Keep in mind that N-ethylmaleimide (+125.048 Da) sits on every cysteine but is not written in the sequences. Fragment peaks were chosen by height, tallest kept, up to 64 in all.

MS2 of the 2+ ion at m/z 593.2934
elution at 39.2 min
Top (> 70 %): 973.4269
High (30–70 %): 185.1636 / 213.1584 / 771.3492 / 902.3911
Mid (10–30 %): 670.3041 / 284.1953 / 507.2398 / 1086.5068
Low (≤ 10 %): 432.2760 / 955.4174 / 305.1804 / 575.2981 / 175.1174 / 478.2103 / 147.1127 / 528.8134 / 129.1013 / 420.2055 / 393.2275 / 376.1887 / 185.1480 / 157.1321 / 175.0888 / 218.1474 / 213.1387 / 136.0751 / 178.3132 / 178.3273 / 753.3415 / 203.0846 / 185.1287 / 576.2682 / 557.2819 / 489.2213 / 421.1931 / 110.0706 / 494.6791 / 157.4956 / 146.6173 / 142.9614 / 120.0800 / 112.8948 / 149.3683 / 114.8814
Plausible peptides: {"VLAMTYSDTGK": 0.99}
Measured neutral mass: 1184.572 Da | Peptide ends: one end was not made by the enzyme | Order not fixed by the main ion series: T9-G10
Explained peaks: {"973.4269": "y9", "185.1636": "a2", "213.1584": "b2", "771.3492": "y7", "902.3911": "y8", "670.3041": "y6", "284.1953": "b3", "507.2398": "y5", "1086.5068": "y10", "955.4174": "y9-18", "305.1804": "y3", "478.2103": "y9-18^2+", "147.1127": "y1", "129.1013": "y1-18", "420.2055": "y4", "157.1321": "int. LA-28", "175.0888": "int. AM-28", "136.0751": "imm Y", "753.3415": "y7-18", "203.0846": "int. AM", "185.1287": "int. LA", "489.2213": "y5-18"}

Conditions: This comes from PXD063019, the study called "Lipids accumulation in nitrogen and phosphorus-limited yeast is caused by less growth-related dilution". Species listed for the study: Yarrowia lipolytica and Rhodotorula toruloides. Conditions of this sample: strain: IFO0880; material: cells; method: label-free data-dependent acquisition, Orbitrap Fusion Lumos. Digest: trypsin. Fragmentation technique: HCD.